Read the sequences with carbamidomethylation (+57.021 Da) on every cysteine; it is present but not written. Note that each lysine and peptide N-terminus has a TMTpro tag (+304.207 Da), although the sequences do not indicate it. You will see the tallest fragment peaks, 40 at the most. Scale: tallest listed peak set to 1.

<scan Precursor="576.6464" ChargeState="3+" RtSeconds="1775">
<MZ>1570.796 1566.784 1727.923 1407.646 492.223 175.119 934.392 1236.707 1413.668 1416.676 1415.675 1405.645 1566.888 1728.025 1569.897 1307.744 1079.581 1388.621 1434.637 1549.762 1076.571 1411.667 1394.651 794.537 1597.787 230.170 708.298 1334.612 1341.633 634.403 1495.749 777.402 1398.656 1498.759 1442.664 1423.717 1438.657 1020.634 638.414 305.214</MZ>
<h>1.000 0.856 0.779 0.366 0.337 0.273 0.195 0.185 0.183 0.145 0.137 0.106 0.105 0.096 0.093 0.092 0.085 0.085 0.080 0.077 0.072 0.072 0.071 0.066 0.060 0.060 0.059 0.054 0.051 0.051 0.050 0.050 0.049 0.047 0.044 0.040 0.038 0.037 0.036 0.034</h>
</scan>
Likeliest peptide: GKPETDAMDR, confident
PTMs: only the fixed ones; Formula: C60[13C]14H124N16[15N]4O24S; Precursor mass error: +0.3 ppm; Intensity explained: 33%; Protein match: Tight junction protein ZO-1 (Tjp1, A0A0G2K2P5); Taxon: Rattus norvegicus; Observed mass: 1726.917 Da
Ions assigned: 175.119 y1 | 305.214 intact tag | 492.223 y4 | 708.298 y6 | 777.402 b9(2+) | 794.537 b2 | 934.392 y8 | 1020.634 b4 | 1236.707 b6 | 1307.744 b7 | 1727.923 parent

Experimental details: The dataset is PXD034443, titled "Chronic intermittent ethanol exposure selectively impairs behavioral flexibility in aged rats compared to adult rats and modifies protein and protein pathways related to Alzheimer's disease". The sample derives from Rattus norvegicus. Sample conditions: material: hippocampus; time: aged (70 weeks old at start); tmt mix: ethanol gavage and water gavage rats; fraction: 22. Digestion protease: trypsin. What were the spectra measured on? Q Exactive HF.